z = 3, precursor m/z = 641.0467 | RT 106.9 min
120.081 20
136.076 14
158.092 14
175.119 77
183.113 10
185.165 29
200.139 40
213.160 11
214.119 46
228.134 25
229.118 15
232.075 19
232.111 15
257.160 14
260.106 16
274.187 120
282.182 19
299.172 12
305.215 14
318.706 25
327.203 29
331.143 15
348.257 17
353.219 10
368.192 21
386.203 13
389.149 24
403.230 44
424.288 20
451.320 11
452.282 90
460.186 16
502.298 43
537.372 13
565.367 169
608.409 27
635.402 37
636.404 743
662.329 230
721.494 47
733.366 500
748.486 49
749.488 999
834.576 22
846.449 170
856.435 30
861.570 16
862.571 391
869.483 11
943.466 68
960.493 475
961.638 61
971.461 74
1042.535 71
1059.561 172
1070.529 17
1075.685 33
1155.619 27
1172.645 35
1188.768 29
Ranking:
1. [TMTpro]-FLALLVNLAC[Carbamidomethyl]VEVR (prob. 0.99)
PTMs: a TMTpro tag on the N-terminus and carbamidomethylation on C10 | Formula: C82[13C]7H150N20[15N]2O22S | Mass error: -0.4 ppm | Matched intensity: 93% | Protein match: Neurochondrin (Ncdn, O35095) | Location: 306-319 | Organism: Rattus norvegicus | Observed mass: 1920.118 Da | Stretches of unproven order: none
Marked peaks:
749.488  b4
636.404  b3
733.366  y6
960.493  y8
862.571  b5
662.329  y5
1059.561  y9
846.449  y7
565.367  b2
274.187  y2
452.282  b1
175.119  y1
1042.535  y9-NH3
943.466  y8-NH3
961.638  b6
721.494  a4
214.119  internal VN
403.230  y3
502.298  y4
200.139  internal NL-CO
1172.645  y10
1075.685  b7
327.203  internal LVN
1188.768  b8
185.165  internal LV-CO
1155.619  y10-NH3
608.409  a3
228.134  internal NL
389.149  internal C[Carbamidomethyl]VE
834.576  a5
424.288  a1
120.081  immonium F
232.075  internal AC[Carbamidomethyl]
460.186  internal AC[Carbamidomethyl]VE
260.106  internal C[Carbamidomethyl]V
232.111  internal C[Carbamidomethyl]V-CO
229.118  internal VE
331.143  internal AC[Carbamidomethyl]V
158.092  y1-NH3
257.160  y2-NH3
305.215  cleaved tag
537.372  a2
386.203  y3-NH3
299.172  internal NLA
213.160  internal LV

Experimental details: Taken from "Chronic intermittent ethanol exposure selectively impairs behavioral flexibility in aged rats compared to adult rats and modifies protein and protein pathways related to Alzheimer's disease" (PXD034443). The material is from Rattus norvegicus. Recorded for this sample: material: hippocampus; time: young adult (8 weeks old at start); tmt mix: ethanol gavage and water gavage rats; fraction: 15. The protein sample was treated with trypsin for digestion. The mass spectrometer was Q Exactive HF.